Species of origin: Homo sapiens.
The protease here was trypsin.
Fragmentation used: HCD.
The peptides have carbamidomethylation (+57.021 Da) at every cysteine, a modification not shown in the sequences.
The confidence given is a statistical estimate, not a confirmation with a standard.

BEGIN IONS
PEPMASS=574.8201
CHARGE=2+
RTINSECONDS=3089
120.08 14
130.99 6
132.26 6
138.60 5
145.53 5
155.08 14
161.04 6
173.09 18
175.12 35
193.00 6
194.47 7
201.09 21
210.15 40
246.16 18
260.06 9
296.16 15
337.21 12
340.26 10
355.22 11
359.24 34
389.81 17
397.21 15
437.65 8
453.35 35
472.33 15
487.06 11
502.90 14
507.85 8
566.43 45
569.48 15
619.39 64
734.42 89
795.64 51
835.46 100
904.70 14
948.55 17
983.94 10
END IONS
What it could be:
1. Q[Deamidated]ALTDFLLAR (99%)
Mods: deamidation on Q1; Elemental formula: C52H85N13O16; Error: +1.7 ppm; Share of listed intensity explained: 55%; Bond coverage: 8 of 9; From protein: Conserved oligomeric Golgi complex subunit 1 (COG1, Q8WTW3); Position in protein: 225-234; Organism: Homo sapiens; Neutral mass: 1147.626 Da; Order taken from the database: Q1-A2
What each peak is: {"120.08": "immonium F", "173.09": "a2", "175.12": "y1", "201.09": "b2", "246.16": "y2", "296.16": "b3-H2O", "359.24": "y3", "397.21": "b4-H2O", "472.33": "y4", "619.39": "y5", "734.42": "y6", "835.46": "y7", "948.55": "y8"}